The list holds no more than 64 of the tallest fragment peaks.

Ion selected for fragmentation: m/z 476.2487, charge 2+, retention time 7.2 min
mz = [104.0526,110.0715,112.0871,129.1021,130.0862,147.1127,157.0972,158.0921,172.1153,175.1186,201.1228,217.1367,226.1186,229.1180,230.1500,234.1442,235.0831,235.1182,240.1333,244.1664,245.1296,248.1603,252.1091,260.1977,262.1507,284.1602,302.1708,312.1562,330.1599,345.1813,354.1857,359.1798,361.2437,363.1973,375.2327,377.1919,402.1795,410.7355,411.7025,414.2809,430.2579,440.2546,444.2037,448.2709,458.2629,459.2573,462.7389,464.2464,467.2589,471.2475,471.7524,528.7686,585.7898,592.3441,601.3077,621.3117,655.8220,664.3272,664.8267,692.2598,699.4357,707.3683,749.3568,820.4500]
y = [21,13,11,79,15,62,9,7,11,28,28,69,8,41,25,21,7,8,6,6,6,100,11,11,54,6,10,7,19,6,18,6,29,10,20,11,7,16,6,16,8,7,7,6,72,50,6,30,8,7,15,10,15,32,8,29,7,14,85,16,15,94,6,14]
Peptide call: MIDKTTSR - confident
Mods: none; Formula: C38H70N12O14S; Matched intensity: 34%; Bonds covered: 7 of 7; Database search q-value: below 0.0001; Protein: Peptidase M23 (Amuc_0253, B2UME7); Residues: 1-8
Fragment annotation: {"707.3683": "y6", "458.2629": "int(IDKT)", "217.1367": "a2", "262.1507": "y2", "592.3441": "y5", "464.2464": "y4", "175.1186": "y1", "104.0526": "imm M", "354.1857": "y6++", "410.7355": "y7++", "820.4500": "y7", "112.0871": "imm R-NH3", "363.1973": "y3", "158.0921": "y1-NH3", "245.1296": "b2"}

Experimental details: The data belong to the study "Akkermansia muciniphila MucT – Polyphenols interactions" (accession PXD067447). Sample species: Akkermansia muciniphila ATCC BAA-835. Enzyme used for proteolysis: trypsin. The instrument was Orbitrap Exploris 480, and the fragmentation method was HCD.